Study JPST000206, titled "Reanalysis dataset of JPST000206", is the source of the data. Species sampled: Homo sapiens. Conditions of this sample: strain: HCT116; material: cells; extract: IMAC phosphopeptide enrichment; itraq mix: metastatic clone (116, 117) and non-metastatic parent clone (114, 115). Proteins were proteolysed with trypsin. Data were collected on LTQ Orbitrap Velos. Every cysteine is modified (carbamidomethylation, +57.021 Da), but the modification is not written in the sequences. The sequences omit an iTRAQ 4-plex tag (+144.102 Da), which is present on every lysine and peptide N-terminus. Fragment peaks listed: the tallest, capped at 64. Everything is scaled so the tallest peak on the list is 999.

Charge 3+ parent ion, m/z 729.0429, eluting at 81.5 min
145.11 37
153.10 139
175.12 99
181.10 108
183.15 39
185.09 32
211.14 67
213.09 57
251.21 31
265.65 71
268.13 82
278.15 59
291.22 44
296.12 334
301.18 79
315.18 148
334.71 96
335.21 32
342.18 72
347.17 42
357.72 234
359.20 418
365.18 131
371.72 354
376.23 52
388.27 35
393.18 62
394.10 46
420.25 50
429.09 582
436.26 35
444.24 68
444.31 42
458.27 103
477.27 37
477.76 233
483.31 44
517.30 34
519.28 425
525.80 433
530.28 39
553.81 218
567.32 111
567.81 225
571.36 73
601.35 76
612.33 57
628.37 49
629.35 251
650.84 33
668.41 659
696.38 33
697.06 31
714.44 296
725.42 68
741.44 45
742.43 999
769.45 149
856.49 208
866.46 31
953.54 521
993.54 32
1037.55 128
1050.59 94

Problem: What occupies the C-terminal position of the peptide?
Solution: R, that is, arginine.

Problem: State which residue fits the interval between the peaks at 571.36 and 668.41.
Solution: Delta = 97.05; match: proline (P) (residue mass 97.05).

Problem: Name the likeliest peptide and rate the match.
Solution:
#1 DRNVIPDT[Phospho]PPSTPLVPSR (confidence 0.99)

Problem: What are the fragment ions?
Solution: 145.11: tag ion, 175.12: y(1), 183.15: internal-IP-CO, 185.09: internal-PS, 211.14: internal-IP, 213.09: internal-PD, 265.65: b(3) 2+, 315.18: b(4) 2+, 334.71: y(6) 2+, 335.21: y(6) 2+ isotope, 342.18: y(3)-NH3, 359.20: y(3), 371.72: b(5) 2+, 376.23: y(7)-H2O 2+, 394.10: internal-PDT[Phospho], 420.25: b(6) 2+, 458.27: y(4), 477.27: y(9) 2+, 477.76: b(7) 2+, 483.31: internal-RNVI, 519.28: b(8)-H3PO4 2+, 525.80: y(10) 2+, 530.28: b(3), 567.32: y(11)-H3PO4 2+, 567.81: b(9)-H3PO4 2+, 571.36: y(5), 601.35: a(4), 612.33: b(4)-NH3, 629.35: b(4), 668.41: y(6), 696.38: precursor-H3PO4 3+, 714.44: a(5), 742.43: b(5), 769.45: y(7), 856.49: y(8), 953.54: y(9), 1037.55: b(8)-H3PO4, 1050.59: y(10)

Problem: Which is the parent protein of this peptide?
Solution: A-kinase anchor protein 11 (AKAP11, Q9UKA4), residues 1093 to 1110.